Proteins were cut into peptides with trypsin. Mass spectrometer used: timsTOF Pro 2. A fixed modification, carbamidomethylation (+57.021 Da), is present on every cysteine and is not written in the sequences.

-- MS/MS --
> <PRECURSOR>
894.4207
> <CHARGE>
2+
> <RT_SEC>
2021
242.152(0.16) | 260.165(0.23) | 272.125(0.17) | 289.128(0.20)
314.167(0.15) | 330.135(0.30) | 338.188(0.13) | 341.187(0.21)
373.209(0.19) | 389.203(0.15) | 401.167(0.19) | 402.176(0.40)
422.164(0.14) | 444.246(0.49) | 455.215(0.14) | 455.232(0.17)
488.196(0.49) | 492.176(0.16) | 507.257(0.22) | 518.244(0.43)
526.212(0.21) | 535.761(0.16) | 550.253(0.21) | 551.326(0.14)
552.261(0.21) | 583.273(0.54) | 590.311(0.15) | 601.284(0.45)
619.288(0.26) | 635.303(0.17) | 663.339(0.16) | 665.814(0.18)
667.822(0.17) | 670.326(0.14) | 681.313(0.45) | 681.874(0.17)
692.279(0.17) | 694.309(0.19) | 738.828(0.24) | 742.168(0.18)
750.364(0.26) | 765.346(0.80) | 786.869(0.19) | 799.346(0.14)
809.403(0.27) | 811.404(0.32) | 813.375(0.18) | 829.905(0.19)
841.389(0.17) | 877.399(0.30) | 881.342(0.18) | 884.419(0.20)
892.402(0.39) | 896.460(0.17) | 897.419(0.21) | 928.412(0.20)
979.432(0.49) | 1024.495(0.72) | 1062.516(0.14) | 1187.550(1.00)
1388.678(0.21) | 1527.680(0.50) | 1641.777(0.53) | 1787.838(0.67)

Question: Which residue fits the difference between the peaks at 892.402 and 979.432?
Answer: Gap 87.030: serine (S), residue mass 87.032.

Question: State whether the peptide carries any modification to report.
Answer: No reportable modification.

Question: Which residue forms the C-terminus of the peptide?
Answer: Glutamine, written Q.

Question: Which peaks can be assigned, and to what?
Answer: y9 = 1187.550, y8 = 1024.495, precursor = 1787.838, b6-H2O = 583.273, b14 = 1641.777, b9 = 979.432, b5 = 488.196, y5 = 681.313, b6 = 601.284, y4 = 518.244, b8 = 892.402, y6 = 809.403, y2 = 260.165, int(YQSK) = 507.257, int(KYEE) = 550.253, b4 = 401.167, b3 = 272.125, y2-H2O = 242.152, y3 = 389.203

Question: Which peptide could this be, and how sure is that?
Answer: AEAESLYQSKYEELQ - almost certain

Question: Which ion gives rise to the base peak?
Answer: The signal at m/z 1187.550 corresponds to y9, namely the last 9 residues (YQSKYEELQ), charge 1+.